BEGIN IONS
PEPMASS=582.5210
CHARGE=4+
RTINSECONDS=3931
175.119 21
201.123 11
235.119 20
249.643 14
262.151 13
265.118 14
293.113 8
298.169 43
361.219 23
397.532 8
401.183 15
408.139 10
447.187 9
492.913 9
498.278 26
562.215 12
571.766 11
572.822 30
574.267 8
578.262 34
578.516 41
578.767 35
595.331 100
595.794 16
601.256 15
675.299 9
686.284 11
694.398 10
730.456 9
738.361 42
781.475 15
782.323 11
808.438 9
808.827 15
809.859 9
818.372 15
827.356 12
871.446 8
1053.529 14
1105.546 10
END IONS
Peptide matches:
  [Carbamyl]-KYEDIC[Carbamidomethyl]PSTHNMNVPHVSR - very likely, 90%
Calculated monoisotopic mass: 2326.0583 Da
Mass error: -1.5 ppm
Backbone bonds with an ion: 11 of 18
Source protein: Eukaryotic translation initiation factor 5A (NEMVEDRAFT_v1g176002, A7T0N1)
Neutral mass: 2326.055 Da
Order not shown by the fragments: K1-I5, P7-T9, N11-M12
Peak annotations: 175.12 is y1 | 235.12 is internal-PH | 249.64 is y4^2 | 262.15 is y2 | 265.12 is internal-YE-CO | 293.11 is internal-YE | 298.17 is y5^2 | 361.22 is y3 | 397.53 is y10^3 | 408.14 is internal-YED | 447.19 is b3-NH3 | 498.28 is y4 | 562.22 is b4-NH3 | 595.33 is y5 | 595.79 is y10^2 | 675.30 is b5-NH3 | 686.28 is b11-NH3^2 | 694.40 is y6 | 738.36 is y13^2 | 808.44 is y7 | 808.83 is b13-NH3^2 | 809.86 is y14-NH3^2 | 818.37 is y14^2 | 1053.53 is y9

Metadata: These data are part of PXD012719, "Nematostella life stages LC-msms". The sample was taken from Nematostella vectensis. Protein cleavage by trypsin. MS2 spectra: HCD, acquired on Q Exactive.